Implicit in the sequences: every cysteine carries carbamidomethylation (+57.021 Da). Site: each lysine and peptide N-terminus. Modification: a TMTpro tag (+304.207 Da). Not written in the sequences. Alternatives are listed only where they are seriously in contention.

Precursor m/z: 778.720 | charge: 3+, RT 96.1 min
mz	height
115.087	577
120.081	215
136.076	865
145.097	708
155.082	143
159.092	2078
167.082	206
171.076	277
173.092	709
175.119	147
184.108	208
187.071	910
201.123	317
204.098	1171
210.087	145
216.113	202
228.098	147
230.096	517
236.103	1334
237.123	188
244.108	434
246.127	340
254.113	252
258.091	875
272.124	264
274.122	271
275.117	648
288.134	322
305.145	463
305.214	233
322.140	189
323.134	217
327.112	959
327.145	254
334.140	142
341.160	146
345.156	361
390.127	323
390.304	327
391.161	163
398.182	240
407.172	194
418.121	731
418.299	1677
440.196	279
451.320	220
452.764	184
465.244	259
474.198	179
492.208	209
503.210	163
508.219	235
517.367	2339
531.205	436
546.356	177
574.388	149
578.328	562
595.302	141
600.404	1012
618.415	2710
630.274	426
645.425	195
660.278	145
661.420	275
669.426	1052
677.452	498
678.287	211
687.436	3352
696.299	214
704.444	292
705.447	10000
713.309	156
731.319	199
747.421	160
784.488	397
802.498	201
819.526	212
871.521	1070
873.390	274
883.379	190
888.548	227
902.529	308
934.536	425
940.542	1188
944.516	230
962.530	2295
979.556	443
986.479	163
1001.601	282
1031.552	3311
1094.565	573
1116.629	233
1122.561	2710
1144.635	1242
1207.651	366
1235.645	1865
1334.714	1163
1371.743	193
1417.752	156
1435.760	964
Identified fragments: 204.098: y2 +AN, 305.145: y3 +T, 418.299: b1 +L, 517.367: b2 +V, 618.415: b3 +T, 705.447: b4 +S, 802.498: b5 +P, 962.530: b6 +C, 1122.561: b7 +C, 1235.645: b8 +I, 1334.714: b9 +V, 1435.760: b10 +T, 187.071: y2-NH3, 474.198: y4-NH3, 600.404: b3-H2O, 687.436: b4-H2O, 784.488: b5-H2O, 944.516: b6-H2O, 1417.752: b10-H2O, 390.304: a1, 677.452: a4, 934.536: a6, 1094.565: a7, 1207.651: a8, 145.097: internal TA-CO, 155.082: internal TA-H2O, 173.092: internal TA, 201.123: internal VT, 216.113: internal GW-CO, 230.096: internal PC-CO, 244.108: internal GW, 246.127: internal CI-CO, 258.091: internal PC, 274.122: internal CI, 288.134: internal WT, 322.140: internal TYG, 327.145: internal GWT-H2O, 345.156: internal GWT, 407.172: internal YGW, 418.121: internal PCC, 508.219: internal TYGW, 531.205: internal PCCI, 630.274: internal PCCIV, 731.319: internal PCCIVT, 136.076: imm Y, 159.092: imm W, 305.214: whole tag
Candidates, best first:
1) LVTSPCCIVTSTYGWTAN	0.99
Modifications: only the fixed ones | Molecular formula: C96[13C]7H161N23[15N]2O32S2 | Intensity explained: 69% | Backbone bonds with an ion: 12 of 17 | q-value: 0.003 | Cleavage: one end was not made by the enzyme

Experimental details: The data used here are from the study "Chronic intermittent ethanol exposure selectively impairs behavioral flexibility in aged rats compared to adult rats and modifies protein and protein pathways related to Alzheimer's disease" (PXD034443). Sampled organism(s): Rattus norvegicus. Recorded for this sample: material: hippocampus; time: aged (70 weeks old at start); tmt mix: ethanol gavage and water gavage rats; fraction: 13. The protein sample was treated with trypsin for digestion. The peptides were measured on Q Exactive HF.